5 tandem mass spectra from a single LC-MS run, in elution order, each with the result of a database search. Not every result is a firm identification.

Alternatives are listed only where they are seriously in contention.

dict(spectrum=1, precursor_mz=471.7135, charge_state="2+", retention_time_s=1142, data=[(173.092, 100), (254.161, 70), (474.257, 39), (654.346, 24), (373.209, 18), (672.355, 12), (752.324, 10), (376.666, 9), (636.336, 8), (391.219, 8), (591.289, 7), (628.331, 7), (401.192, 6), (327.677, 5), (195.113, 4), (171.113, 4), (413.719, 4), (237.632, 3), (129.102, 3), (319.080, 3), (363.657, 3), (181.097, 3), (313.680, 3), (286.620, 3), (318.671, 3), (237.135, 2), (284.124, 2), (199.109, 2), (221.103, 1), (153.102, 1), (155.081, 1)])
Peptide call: RPHT[Phospho]PTPG, 0.98
Intensity explained: 80%; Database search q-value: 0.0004; Protein: Transformer-2 protein homolog beta (TRA2B, P62995); Specificity: one end was not made by the enzyme
Interpreted peaks:
ion	m/z
y2	173.092
b2	254.161
b4-H3PO4	474.257
b3-H2O	373.209
b6-H3PO4	672.355
b6-H2O	752.324
b6-H2O++	376.666
b3	391.219
y6-H3PO4	591.289
int PT-CO	171.113
b4-H3PO4++	237.632
int HT[Phospho]	319.080
int PT-H2O	181.097
b4++	286.620
b2-NH3	237.135
int PT	199.109
y2-H2O	155.081

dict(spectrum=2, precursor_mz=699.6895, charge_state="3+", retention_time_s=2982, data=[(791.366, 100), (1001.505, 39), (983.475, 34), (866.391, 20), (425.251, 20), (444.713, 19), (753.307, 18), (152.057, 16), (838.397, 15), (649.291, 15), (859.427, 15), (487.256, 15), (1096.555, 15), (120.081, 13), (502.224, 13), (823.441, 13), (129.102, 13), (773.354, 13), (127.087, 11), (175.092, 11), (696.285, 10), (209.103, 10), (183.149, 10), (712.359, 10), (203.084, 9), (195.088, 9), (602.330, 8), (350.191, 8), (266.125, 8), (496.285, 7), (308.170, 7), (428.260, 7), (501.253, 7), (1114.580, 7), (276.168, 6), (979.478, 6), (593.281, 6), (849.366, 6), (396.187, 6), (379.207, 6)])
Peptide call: AAFKGDSGGPLLC[Carbamidomethyl]NNVAHGIV, 0.90
Intensity explained: 58%; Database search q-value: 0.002; Protein: Cathepsin G (CTSG, P08311); Specificity: one end was not made by the enzyme
Interpreted peaks:
ion	m/z
b9	791.366
b11	1001.505
y9	983.475
y4	425.251
b10++	444.713
y10	1096.555
immonium F	120.081
y8	823.441
b9-H2O	773.354
int AH	209.103
int HG	195.088
int AHG	266.125
y5	496.285
int VAH	308.170
b11++	501.253
b12	1114.580
int FK	276.168
b9++	396.187
int AHGI	379.207

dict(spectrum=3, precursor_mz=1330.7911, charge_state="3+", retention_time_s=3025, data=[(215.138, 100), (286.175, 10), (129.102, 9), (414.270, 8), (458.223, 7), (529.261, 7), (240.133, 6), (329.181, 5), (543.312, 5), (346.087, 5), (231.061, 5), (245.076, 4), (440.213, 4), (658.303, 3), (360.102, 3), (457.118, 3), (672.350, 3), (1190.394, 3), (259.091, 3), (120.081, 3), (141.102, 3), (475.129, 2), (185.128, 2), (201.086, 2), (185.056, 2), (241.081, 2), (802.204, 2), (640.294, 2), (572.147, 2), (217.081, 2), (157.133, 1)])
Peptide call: LAADEDDDDDDEEDDDEDDDDDDFDDEEAEEKAPV, 0.60
Interpreted peaks:
ion	m/z
y2	215.138
y3	286.175
y4	414.270
int AEEK	458.223
int EKA	329.181
y5	543.312
int DDD	346.087
int DD	231.061
int DE	245.076
int DED	360.102
y6	672.350
b11	1190.394
int EE	259.091
immonium F	120.081
int DEDD	475.129
b2	185.128
int EA	201.086
int EE-H2O	241.081
int DE-CO	217.081
a2	157.133

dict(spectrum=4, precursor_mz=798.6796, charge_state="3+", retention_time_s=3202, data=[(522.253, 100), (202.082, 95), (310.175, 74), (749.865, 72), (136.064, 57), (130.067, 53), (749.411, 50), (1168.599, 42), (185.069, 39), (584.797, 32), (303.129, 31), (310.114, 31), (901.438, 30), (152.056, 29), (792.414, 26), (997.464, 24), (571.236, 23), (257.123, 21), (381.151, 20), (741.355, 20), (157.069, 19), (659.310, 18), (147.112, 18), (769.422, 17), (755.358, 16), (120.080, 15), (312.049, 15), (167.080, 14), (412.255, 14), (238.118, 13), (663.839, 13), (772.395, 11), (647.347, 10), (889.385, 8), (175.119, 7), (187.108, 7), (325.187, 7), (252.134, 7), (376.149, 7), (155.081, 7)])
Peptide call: SNTPSAEADWS[Phospho]PGLELHPDYK, 0.65; else SNTPS[Phospho]AEADWSPGLELHPDYK, 0.20
Protein: Deoxynucleoside triphosphate triphosphohydrolase SAMHD1 (SAMHD1, Q9Y3Z3)
Interpreted peaks (first sequence):
ion	m/z
y4	522.253
b2	202.082
y2	310.175
y10	1168.599
y10++	584.797
b3	303.129
y7	901.438
y18-H3PO4++	997.464
int PSAEAD	571.236
y5	659.310
y1	147.112
y6	772.395
int PGLELH	647.347
int PDY	376.149
int PG	155.081

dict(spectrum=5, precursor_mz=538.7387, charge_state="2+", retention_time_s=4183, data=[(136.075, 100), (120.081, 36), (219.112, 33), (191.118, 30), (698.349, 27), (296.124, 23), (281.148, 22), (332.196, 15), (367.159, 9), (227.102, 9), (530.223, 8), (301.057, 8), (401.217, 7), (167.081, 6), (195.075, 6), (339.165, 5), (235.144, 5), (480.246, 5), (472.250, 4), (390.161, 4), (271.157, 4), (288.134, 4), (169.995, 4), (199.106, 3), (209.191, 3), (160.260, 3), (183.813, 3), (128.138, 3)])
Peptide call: AFLAS[Phospho]PEYV, 0.98
Intensity explained: 74%; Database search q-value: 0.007; Protein: Glutathione S-transferase P (GSTP1, P09211); Specificity: one end was not made by the enzyme
Interpreted peaks:
ion	m/z
immonium Y	136.075
immonium F	120.081
b2	219.112
a2	191.118
b7-H3PO4	698.349
y2	281.148
b3	332.196
int PE	227.102
p-NH3++	530.223
b5-H3PO4	472.250
int PE-CO	199.106

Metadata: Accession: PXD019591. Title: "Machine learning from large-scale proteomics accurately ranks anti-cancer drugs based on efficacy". Sample: Homo sapiens. Sample details: material: cancer cell line. Digestion was done with trypsin. Instrument: Q Exactive Plus.